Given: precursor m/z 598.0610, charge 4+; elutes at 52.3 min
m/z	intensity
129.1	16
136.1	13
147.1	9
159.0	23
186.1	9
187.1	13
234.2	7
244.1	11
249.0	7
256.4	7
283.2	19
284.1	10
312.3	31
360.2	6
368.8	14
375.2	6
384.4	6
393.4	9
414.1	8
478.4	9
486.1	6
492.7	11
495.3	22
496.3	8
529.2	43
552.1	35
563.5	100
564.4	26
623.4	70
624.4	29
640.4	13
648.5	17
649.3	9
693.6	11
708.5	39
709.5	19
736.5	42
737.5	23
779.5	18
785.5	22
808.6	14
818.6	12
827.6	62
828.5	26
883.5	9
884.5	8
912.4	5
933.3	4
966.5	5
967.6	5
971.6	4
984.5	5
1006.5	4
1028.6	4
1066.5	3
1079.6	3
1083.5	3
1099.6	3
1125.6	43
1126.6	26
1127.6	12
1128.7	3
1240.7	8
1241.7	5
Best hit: GRPALQLPGQMDPGWHVSSVTR, probability 0.99
Modifications: none
Formula: C104H165N33O30S
Calculated monoisotopic mass: 2388.2121 Da
Intensity explained: 65%
Bond coverage: 10 of 21
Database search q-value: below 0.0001
Organism: Mus musculus
Observed mass: 2388.215 Da
Stretches of unproven order: G1-L5, P8-M11, V17-S19, V20-R22
Ions assigned:
y10²⁺	563.5
b6	623.4
y15²⁺	827.6
y10	1125.6
b7	736.5
a7	708.5
y15³⁺	552.1
b6²⁺	312.3
b6 isotope	624.4
y10 isotope	1126.6
b7 isotope	737.5
W immonium	159.0
b5	495.3
y7	785.5
a3	283.2
y6	648.5
b7²⁺	368.8
y15-H2O²⁺	818.6
y6 isotope	649.3
a2	186.1
b5-NH3	478.4
y7²⁺	393.4
y11	1240.7
b5 isotope	496.3
y3	375.2
y11 isotope	1241.7
y8	971.6
y9	1028.6
y20-H2O²⁺	1079.6

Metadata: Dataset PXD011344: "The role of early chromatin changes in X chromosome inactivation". Sample origin: Mus musculus. Sample details: strain: TX1072 female embryonic stem cell line or derived clone; material: embryonic stem cell nuclear extract; extract: anti-FLAG immunoprecipitation, on-bead digest. Digestion protease: trypsin. Recorded with HCD fragmentation (instrument: Orbitrap Fusion). Fragment masses are of low resolution, good to about 0.5 m/z.